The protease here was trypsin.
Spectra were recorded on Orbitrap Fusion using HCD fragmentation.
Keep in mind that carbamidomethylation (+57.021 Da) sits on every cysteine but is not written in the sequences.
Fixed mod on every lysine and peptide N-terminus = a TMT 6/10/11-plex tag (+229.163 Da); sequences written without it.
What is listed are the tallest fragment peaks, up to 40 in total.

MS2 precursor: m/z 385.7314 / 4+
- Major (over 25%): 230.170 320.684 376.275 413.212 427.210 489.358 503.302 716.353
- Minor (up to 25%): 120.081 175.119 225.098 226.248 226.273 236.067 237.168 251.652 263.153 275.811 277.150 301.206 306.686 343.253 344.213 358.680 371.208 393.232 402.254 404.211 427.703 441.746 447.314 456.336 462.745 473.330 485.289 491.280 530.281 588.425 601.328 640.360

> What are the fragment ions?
{"376.275": "y1", "489.358": "y2", "427.210": "b5(2+)", "716.353": "b4", "230.170": "tag ion", "358.680": "b4(2+)", "588.425": "y3", "393.232": "b1", "601.328": "b3"}

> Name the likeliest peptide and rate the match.
YHADHVVLK (0.99)

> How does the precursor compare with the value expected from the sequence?
Theoretical m/z = 385.7316, thus error = -0.6 ppm.

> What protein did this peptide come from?
Alpha-catulin (CTNNAL1, Q9UBT7), residues 411 to 419.